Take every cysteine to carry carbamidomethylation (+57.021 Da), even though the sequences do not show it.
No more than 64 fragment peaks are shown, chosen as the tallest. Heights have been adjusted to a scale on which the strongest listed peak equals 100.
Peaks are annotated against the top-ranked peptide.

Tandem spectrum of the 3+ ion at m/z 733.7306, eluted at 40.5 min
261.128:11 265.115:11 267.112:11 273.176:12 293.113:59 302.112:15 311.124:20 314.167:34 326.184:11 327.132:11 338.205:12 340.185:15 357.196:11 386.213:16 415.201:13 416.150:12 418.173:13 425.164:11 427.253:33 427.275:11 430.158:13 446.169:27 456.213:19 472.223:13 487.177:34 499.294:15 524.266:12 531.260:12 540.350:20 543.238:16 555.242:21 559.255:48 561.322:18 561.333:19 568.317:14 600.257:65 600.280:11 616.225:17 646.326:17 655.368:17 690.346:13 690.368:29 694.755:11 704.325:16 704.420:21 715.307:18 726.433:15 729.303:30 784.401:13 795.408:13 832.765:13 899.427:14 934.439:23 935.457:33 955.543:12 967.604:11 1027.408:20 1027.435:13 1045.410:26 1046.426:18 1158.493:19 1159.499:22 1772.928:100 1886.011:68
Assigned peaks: 561.322 (y5); 690.368 (y6); 934.439 (y8); 524.266 (y9 2+); 1772.928 (y16); 1886.011 (y17); 314.167 (b3); 427.253 (b4); 568.317 (b11-NH3 2+)
Top candidate: AEILALNKIDALDEETLAEK
Posterior probability: 0.90
Formula: C96H163N23O35
Share of listed intensity explained: 25%
Cleavages seen: 6 of 19
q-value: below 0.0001
Taxon: Caulobacter vibrioides
Neutral mass: 2198.170 Da

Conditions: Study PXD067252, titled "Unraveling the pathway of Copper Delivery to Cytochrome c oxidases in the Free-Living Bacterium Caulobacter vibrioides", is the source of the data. Source organism: Caulobacter vibrioides NA1000. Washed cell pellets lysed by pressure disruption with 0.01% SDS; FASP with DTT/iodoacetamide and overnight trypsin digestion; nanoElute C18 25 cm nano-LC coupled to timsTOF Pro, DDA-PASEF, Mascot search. The sample: strain: NA1000; material: whole cells. The protein sample was treated with trypsin for digestion. MS used: timsTOF Pro.